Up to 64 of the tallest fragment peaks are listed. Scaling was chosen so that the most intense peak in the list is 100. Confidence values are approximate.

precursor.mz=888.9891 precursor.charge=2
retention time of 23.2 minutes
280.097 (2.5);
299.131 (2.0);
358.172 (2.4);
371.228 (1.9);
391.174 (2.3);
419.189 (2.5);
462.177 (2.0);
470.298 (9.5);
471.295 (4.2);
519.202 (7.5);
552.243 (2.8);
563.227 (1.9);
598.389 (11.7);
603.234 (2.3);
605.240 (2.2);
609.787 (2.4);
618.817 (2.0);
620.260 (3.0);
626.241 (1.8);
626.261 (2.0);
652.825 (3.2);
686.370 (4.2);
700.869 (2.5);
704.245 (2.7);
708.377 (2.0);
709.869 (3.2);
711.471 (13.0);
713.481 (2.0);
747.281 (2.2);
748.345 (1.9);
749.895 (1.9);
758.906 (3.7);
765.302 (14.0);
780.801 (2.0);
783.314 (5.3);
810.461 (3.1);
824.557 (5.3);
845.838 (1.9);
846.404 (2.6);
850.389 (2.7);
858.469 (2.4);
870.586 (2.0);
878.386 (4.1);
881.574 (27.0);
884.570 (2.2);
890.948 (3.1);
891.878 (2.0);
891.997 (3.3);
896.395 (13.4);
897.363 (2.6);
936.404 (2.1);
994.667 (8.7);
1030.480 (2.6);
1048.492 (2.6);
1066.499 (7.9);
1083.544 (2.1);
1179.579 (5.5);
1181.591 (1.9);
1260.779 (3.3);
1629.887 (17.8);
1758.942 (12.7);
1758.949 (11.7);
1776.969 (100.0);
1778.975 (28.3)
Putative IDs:
1. GTGTSDTYIGILKPIIQ (0.99)
Monoisotopic mass: 1775.9669 Da; Precursor error: -1.8 ppm; Cleavages seen: 7 of 16; Protein: Uncharacterized protein (Amuc_1969, B2UNR6); Location: 455-471; Residues the ladder does not order: G1-D6, T7-Y8, P14-Q17
Ion assignments: 299.13 is b4-H2O+ | 470.30 is y4+ | 519.20 is b6+ | 598.39 is y5+ | 711.47 is y6+ | 765.30 is b8-H2O+ | 783.31 is b8+ | 824.56 is y7+ | 878.39 is b9-H2O+ | 881.57 is y8+ | 896.40 is b9+ | 994.67 is y9+ | 1048.49 is b11-H2O+ | 1066.50 is b11+ | 1179.58 is b12+ | 1776.97 is prec+

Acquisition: Sampled organism(s): Akkermansia muciniphila ATCC BAA-835. Recorded for this sample: strain: ATCC BAA-835; treatment: monoculture; medium: BHI base medium; material: cell pellet; time: 24 h. Digestion: trypsin. Acquisition instrument: timsTOF Pro.